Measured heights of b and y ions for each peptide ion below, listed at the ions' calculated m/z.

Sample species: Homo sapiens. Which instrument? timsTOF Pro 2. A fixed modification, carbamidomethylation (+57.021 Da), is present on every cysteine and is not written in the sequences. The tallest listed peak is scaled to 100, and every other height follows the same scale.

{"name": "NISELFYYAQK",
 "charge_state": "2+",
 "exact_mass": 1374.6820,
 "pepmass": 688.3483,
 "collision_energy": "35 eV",
 "peaks": [[228.134, 91, "b2+"], [346.208, 87, "y3+"], [509.272, 56, "y4+"], [672.335, 62, "y5+"], [704.361, 40, "b6+"], [819.404, 78, "y6+"], [867.425, 85, "b7+"], [932.488, 44, "y7+"], [1061.530, 18, "y8+"], [1148.562, 100, "y9+"]]}

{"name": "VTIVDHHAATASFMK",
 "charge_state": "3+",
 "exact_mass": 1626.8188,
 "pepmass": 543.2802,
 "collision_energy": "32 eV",
 "peaks": [[425.222, 55, "y3+"], [482.239, 17, "y9++"], [512.254, 52, "y4+"], [550.769, 59, "y10++"], [583.291, 69, "y5+"], [608.282, 74, "y11++"], [657.817, 17, "y12++"], [684.339, 81, "y6+"], [714.359, 66, "y13++"], [755.376, 29, "y7+"], [764.882, 100, "y14++"], [826.413, 24, "y8+"], [963.472, 17, "y9+"], [1100.531, 72, "y10+"], [1215.557, 62, "y11+"], [1314.626, 36, "y12+"]]}

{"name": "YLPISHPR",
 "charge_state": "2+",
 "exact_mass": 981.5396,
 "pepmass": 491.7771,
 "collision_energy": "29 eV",
 "peaks": [[272.172, 43, "y2+"], [277.155, 13, "b2+"], [409.231, 30, "y3+"], [496.263, 80, "y4+"], [574.324, 27, "b5+"], [609.347, 84, "y5+"], [706.399, 100, "y6+"]]}

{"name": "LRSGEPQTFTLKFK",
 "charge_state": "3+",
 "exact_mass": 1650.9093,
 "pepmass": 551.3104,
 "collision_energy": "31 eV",
 "peaks": [[294.181, 12, "y2+"], [320.674, 7, "b6++"], [357.224, 16, "b3+"], [414.246, 10, "b4+"], [422.276, 29, "y3+"], [535.360, 22, "y4+"], [543.289, 100, "b5+"], [636.408, 20, "y5+"], [640.341, 11, "b6+"], [679.875, 4, "b12++"], [753.409, 14, "b13++"], [768.400, 20, "b7+"], [783.476, 7, "y6+"], [884.524, 4, "y7+"], [1012.583, 8, "y8+"], [1117.564, 10, "b10+"]]}